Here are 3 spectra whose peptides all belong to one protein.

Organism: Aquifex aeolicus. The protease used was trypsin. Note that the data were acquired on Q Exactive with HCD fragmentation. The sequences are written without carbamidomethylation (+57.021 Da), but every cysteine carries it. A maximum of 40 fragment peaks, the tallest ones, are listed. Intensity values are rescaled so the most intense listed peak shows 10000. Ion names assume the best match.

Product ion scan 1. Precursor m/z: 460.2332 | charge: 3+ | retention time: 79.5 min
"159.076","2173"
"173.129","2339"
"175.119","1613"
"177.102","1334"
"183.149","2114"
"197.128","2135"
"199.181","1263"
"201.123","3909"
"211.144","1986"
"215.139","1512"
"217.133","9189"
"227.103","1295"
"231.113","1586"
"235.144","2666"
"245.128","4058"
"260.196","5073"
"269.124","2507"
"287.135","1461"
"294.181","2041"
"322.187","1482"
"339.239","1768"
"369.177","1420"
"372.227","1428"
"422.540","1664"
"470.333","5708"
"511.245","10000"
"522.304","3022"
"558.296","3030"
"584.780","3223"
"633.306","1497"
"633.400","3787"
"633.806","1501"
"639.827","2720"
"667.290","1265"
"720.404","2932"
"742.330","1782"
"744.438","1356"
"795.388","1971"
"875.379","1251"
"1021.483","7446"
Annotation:
| m/z | ion |
|---|---|
| 294.181 | y2+ +FK |
| 667.290 | y5+ +DEE |
| 795.388 | y6+ +K |
| 1021.483 | y8+ +PE |
| 511.245 | y8++ |
| 584.780 | y9++ +F |
| 633.306 | y10++ +P |
| 422.540 | y10+++ |
| 211.144 | b2+ +IP |
| 183.149 | a2+ |
| 633.806 | y10++ isotope |
Shortlist:
1. IPFPEKDEEFK (99%)

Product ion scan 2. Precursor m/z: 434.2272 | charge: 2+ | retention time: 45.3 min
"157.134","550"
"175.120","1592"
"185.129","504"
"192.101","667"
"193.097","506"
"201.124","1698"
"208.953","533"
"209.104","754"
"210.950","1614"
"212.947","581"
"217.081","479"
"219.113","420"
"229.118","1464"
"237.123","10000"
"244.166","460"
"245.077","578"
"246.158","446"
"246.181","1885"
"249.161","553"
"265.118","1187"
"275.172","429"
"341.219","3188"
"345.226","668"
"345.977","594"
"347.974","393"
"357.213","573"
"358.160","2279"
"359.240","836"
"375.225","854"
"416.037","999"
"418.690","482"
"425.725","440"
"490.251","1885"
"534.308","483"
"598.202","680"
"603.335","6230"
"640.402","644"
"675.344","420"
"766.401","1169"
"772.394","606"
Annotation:
| m/z | ion |
|---|---|
| 246.181 | y2+ +VK |
| 375.225 | y3+ +E |
| 490.251 | y4+ +D |
| 603.335 | y5+ +I |
| 766.401 | y6+ +Y |
| 265.118 | b2+ +TY |
| 357.213 | y3-H2O+ |
| 237.123 | a2+ |
| 201.124 | int. ID-CO |
| 217.081 | int. DE-CO |
| 229.118 | int. ID |
| 245.077 | int. DE |
| 358.160 | int. IDE |
Shortlist:
1. TYIDEVK (99%)

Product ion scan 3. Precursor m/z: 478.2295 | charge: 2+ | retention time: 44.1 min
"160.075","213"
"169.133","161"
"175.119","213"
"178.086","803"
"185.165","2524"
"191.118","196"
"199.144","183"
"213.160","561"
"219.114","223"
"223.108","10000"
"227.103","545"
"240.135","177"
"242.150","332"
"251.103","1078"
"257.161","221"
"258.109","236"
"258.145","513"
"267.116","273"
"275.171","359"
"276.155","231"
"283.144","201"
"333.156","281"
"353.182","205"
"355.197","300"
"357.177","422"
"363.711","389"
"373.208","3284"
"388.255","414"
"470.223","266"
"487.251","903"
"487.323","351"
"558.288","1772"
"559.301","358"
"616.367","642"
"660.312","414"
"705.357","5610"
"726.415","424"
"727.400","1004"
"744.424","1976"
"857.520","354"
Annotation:
| m/z | ion |
|---|---|
| 276.155 | y2+ +EK |
| 373.208 | y3+ +P |
| 487.251 | y4+ +N |
| 558.288 | y5+ +A |
| 705.357 | y6+ +F |
| 353.182 | y6++ |
| 251.103 | b2+ +SY |
| 258.145 | y2-H2O+ |
| 355.197 | y3-H2O+ |
| 470.223 | y4-NH3+ |
| 223.108 | a2+ |
| 191.118 | int. FA-CO |
| 219.114 | int. FA |
| 227.103 | int. PE |
| 333.156 | int. FAN |
Shortlist:
1. SYFANPEK (99%)
Probable second peptide in the scan: VIQEVIQK (2+, m/z 478.79): b2+ 213.160, y2+ 275.171, y3+ 388.255, y4+ 487.323, y5+ 616.367, y6+ 744.424

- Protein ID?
  Chorismate synthase (aroC, O66493).

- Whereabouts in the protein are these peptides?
  SYFANPEK (179-186), IPFPEKDEEFK (201-211), TYIDEVK (212-218).

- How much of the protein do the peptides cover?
  They account for 26 of the protein's 398 residues (7%).